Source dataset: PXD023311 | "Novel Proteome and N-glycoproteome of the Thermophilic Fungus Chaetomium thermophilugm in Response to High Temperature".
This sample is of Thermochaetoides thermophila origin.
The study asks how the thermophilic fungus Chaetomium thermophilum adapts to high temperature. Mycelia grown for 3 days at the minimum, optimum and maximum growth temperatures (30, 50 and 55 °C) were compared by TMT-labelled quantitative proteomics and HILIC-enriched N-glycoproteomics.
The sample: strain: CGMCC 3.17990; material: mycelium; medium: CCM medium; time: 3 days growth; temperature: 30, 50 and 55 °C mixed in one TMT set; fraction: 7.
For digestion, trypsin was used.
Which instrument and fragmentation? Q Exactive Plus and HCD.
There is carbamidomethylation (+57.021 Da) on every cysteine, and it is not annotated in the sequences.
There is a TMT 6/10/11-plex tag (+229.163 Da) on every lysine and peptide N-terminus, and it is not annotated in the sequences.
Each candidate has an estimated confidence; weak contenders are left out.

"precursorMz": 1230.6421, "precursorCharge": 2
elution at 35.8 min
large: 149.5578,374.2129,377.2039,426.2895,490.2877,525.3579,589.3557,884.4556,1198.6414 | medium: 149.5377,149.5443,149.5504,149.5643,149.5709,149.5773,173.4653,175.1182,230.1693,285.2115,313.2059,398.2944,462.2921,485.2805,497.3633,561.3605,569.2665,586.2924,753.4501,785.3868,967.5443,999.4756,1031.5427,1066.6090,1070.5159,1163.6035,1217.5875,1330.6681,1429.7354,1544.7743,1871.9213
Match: M(ox)LVPMVDVIFADVAQPDQAR
Confidence in the match: 0.99
Chemical formula: C106[13C]4H179N26[15N]O32S2; Theoretical neutral mass: 2459.2755 Da; Precursor error: -2.4 ppm; Backbone bonds with an ion: 14 of 19; Precursor neutral mass: 2459.270 Da
Fragment matches:
175.1182,y1
230.1693,intact tag
374.2129,y3
377.2039,b1
426.2895,b2-64
462.2921,a2
490.2877,b2
525.3579,b3-64
561.3605,a3
569.2665,y5-17
586.2924,y5
589.3557,b3
753.4501,b5-64
785.3868,y7
884.4556,y8
967.5443,b7-64
999.4756,y9
1031.5427,b7
1066.6090,b8-64
1070.5159,y10
1198.6414,p-64(2+)
1217.5875,y11
1330.6681,y12
1429.7354,y13
1544.7743,y14
1871.9213,y17